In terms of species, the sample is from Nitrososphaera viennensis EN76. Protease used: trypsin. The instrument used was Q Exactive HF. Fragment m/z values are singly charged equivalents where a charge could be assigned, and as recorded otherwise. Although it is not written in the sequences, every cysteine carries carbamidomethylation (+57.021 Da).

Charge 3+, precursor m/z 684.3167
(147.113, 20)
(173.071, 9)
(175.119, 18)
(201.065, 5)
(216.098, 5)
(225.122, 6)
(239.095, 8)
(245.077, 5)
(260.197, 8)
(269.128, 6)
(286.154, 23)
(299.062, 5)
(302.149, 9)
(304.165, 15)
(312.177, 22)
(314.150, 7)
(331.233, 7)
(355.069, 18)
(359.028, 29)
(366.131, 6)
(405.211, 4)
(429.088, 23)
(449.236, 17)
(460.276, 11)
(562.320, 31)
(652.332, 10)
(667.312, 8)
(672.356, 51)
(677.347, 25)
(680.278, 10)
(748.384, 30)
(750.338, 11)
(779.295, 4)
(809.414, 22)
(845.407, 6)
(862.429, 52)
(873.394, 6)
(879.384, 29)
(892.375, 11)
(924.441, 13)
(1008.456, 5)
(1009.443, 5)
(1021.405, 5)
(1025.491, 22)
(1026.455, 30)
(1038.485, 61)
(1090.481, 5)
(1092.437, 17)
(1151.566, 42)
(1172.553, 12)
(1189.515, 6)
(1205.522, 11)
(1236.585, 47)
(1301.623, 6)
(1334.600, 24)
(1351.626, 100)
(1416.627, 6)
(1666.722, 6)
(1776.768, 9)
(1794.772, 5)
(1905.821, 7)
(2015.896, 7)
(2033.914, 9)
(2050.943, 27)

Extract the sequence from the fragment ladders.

Since the precursor at m/z 684.3167 has charge 3+, its neutral mass is 2049.928 Da.

y ladder, read from the C-terminal end, beginning with water plus a proton (19.018):
y1 175.119: +156.101 = R
y2 312.177: +137.058 = H
y3 449.236: +137.059 = H
y4 562.320: +113.084 = L/I
y5 677.347: +115.027 = D
y6 748.384: +71.037 = A
y7 862.429: +114.045 = N
y8 1025.491: +163.062 = Y
y9 1172.553: +147.062 = F
y11 1416.627: +244.074 = possibly D + E, or M(+15.99) + P (order not shown)
y13 1666.722: +250.095 = possibly S + Y (order not shown)
y14 1794.772: +128.050 = Q
From the final y ion to the full peptide (MH+): 256.16 = possibly K + Q (order not shown)

For the b series, read from the N-terminus and start from a proton (1.007):
b? 750.338: +749.331 = an unassigned stretch
b? 879.384: +129.046 = E
b? 1026.455: +147.071 = F
b? 1189.515: +163.060 = Y

Across the two ladders, b 750.338 to the complement of y 1416.627: 115.02 = D

From these steps alone: {256.16}Q{250.095}DEFYNADLHHR. L stands for leucine or isoleucine, which have the same mass.

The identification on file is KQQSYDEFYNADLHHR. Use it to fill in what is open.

The gap of 256.16 is KQ, calculated 256.154.
The gap of 250.095 is SY, calculated 250.095.
The whole peptide comes to 2049.929 Da, against 2049.928 measured.

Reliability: firm
Fragment ions:
175.119 y1
312.177 y2
449.236 y3
225.122 y3(2+)
562.320 y4
677.347 y5
748.384 y6
862.429 y7
1025.491 y8
1172.553 y9
1416.627 y11
1666.722 y13
1794.772 y14
750.338 b6
879.384 b7
1026.455 b8
1189.515 b9
845.407 y7-NH3
1776.768 y14-H2O
1905.821 y15-NH3
2050.943 prec
366.131 int(SYD)